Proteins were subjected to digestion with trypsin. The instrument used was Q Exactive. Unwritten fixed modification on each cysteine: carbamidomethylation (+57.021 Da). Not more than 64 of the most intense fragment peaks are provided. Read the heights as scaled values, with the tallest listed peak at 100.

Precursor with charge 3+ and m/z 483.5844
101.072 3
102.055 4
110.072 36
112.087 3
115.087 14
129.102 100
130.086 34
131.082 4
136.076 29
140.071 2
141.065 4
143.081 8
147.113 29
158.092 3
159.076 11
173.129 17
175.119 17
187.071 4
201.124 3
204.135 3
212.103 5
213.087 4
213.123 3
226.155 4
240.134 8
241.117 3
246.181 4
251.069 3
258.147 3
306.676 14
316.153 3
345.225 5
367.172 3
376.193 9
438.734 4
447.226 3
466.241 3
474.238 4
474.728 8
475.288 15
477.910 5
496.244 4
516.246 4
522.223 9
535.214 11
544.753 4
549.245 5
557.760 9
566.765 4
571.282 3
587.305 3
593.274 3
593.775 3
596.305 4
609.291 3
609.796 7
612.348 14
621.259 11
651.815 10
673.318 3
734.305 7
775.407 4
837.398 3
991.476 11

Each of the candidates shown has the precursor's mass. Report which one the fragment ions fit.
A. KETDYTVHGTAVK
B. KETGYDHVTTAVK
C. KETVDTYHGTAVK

Selected: C, KETVDTYHGTAVK. The counts of b and y ions that match are 11 for A, 7 for B and 15 for C.

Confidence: 99%
Interpreted peaks:
y(1)-H2O	129.102
imm H	110.072
y(1)-NH3	130.086
y(1)	147.113
imm Y	136.076
y(5)	475.288
y(6)	612.348
y(6) 2+	306.676
internal GT	159.076
y(9)	991.476
b(12) 2+	651.815
b(10)-H2O 2+	557.760
b(2)-H2O	240.134
p-NH3 3+	477.910
y(2)	246.181
y(9) 2+	496.244
b(10) 2+	566.765
internal GT-CO	131.082
b(9) 2+	516.246
y(11) 2+	596.305
imm E	102.055
y(8) 2+	438.734
y(7)	775.407
internal GT-H2O	141.065
b(2)	258.147
b(2)-NH3	241.117
b(7)	837.398
internal TVD	316.153
b(11)-NH3 2+	593.775
y(11)-H2O 2+	587.305
b(11)-H2O 2+	593.274
internal HGTA	367.172
y(4)-NH3 2+	201.124